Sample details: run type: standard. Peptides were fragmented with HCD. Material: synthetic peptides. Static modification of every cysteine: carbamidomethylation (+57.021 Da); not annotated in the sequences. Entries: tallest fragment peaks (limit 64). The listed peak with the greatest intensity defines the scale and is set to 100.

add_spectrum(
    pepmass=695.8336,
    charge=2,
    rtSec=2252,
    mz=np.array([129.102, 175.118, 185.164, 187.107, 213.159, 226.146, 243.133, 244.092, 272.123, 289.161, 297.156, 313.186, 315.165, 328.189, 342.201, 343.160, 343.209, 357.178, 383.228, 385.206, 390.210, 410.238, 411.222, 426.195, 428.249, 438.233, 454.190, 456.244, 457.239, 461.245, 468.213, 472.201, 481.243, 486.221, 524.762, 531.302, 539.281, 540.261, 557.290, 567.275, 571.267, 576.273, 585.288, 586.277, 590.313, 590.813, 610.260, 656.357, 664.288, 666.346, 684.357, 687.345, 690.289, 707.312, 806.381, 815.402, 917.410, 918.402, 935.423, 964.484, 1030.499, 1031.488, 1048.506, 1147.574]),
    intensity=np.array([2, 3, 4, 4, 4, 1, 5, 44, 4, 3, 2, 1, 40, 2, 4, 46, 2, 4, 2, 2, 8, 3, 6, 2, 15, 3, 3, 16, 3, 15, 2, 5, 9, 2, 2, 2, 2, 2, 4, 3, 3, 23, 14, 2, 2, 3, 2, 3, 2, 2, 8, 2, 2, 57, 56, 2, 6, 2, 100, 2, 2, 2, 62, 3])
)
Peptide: AGDVIEVMDATNR (99%)
Modifications: none; Calculated mass: 1389.6558 Da; Mass error: -2.3 ppm; Bonds covered: 10 of 12
Labelled peaks: y1 at 175.12; int VI-28 at 185.16; int VI at 213.16; int IE at 243.13; b3 at 244.09; int GDV at 272.12; y2 at 289.16; a4 at 315.17; int DVI at 328.19; int VIE at 342.20; b4 at 343.16; int GDVI at 385.21; y3 at 390.21; a5 at 428.25; b5-18 at 438.23; b5 at 456.24; y4 at 461.25; y8^2 at 468.21; y9^2 at 524.76; a6 at 557.29; b6-18 at 567.28; y5 at 576.27; b6 at 585.29; a7 at 656.36; b7-18 at 666.35; b7 at 684.36; y6-17 at 690.29; y6 at 707.31; y7 at 806.38; b8 at 815.40; y8-18 at 917.41; y8-17 at 918.40; y8 at 935.42; y9-18 at 1030.50; y9-17 at 1031.49; y9 at 1048.51; y10 at 1147.57